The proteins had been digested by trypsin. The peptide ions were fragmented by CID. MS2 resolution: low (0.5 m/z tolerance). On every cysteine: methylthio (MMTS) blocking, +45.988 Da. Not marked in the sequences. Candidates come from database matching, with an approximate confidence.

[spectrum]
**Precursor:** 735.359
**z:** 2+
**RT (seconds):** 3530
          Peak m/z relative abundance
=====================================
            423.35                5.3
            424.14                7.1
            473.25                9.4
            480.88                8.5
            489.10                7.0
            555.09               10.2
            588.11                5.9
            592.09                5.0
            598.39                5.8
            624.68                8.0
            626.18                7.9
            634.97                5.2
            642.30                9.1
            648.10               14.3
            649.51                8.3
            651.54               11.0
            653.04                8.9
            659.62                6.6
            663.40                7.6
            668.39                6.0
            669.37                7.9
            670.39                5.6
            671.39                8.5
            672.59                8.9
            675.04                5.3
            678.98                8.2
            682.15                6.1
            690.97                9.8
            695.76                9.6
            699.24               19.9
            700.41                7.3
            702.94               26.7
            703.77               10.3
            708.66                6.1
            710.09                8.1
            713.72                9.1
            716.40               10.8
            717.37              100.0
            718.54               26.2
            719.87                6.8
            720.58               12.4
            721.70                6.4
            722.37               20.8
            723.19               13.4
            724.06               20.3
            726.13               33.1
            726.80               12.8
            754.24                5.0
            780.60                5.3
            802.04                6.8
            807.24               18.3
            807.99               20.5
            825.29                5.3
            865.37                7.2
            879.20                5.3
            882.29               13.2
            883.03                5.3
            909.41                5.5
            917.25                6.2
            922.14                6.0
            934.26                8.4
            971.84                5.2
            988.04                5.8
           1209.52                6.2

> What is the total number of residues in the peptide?
Peptide length = 12 residues.

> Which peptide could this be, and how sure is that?
LM[+15.9949]DLVQQAMNYK
Estimated confidence: very high
Lower-ranked matches: none

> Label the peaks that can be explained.
| m/z | ion |
|---|---|
| 424.14 | y3 |
| 555.09 | y4 |
| 626.18 | y5 |
| 754.24 | y6 |
| 882.29 | y7 |
| 1209.52 | y10 |
| 678.98 | y11²⁺ |
| 489.10 | b4 |
| 588.11 | b5 |
| 716.40 | b6 |
| 865.37 | y7-NH3 |
| 699.24 | b6-NH3 |
| 726.13 | parent-H2O²⁺ |
| 700.41 | b6-NH3 iso1 |

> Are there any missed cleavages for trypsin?
No.

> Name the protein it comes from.
Small nuclear ribonucleoprotein associated homolog 13 (snu-13, Q21568, Caenorhabditis elegans), residues 22 to 33.